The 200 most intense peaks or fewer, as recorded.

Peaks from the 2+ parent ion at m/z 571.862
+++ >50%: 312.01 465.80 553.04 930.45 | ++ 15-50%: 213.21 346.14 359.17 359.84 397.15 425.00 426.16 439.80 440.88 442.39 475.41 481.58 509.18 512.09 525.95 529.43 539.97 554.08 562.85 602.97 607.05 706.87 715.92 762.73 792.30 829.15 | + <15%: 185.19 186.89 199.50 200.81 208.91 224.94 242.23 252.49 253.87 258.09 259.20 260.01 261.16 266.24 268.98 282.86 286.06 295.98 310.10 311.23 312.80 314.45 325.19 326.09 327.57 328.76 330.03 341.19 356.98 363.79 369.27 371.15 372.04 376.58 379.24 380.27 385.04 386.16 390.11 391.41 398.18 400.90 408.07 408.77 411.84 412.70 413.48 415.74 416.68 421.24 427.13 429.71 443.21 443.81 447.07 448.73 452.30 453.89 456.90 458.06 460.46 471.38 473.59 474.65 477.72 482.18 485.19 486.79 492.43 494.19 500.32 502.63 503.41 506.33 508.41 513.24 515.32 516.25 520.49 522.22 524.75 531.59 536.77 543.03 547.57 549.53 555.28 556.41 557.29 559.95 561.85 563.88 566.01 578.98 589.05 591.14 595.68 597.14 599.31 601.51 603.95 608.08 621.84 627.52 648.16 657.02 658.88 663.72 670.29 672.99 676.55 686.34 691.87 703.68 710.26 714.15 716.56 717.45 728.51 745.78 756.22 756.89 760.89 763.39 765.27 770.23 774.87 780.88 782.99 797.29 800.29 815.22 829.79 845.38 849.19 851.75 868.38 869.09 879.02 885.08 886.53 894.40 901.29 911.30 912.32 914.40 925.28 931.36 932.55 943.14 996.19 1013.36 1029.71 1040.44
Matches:
#1 IVTLLKEAGAK	99%
Elemental formula: C52H95N13O15 | Share of listed intensity explained: 16% | Backbone bonds with an ion: 5 of 10 | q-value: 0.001 | Measured neutral mass: 1141.709 Da | Residues the ladder does not order: I1-V2, T3-L4, L5-E7, A10-K11
What each peak is:
213.21: b(2)
258.09: y(3)-17
346.14: y(4)
359.17: y(7)^2+
465.80: y(9)^2+
562.85: prec-18^2+
868.38: b(8)
925.28: b(9)
930.45: y(9)
931.36: y(9) M+1

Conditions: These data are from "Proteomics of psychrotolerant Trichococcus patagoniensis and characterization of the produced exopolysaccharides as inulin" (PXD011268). Sample from Trichococcus patagoniensis. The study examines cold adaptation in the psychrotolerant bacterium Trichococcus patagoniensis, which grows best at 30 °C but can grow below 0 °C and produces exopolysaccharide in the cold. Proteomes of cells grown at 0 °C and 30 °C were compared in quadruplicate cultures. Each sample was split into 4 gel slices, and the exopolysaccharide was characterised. The sample: strain: DSM 18806T; material: cells; treatment: growth at 30 °C; extract: French press lysate, in-gel tryptic digest; fraction: gel slice b. enzyme=trypsin. Instrument and fragmentation method: LTQ Orbitrap, CID. Fragments were measured at unit resolution, so match them within 0.5 m/z.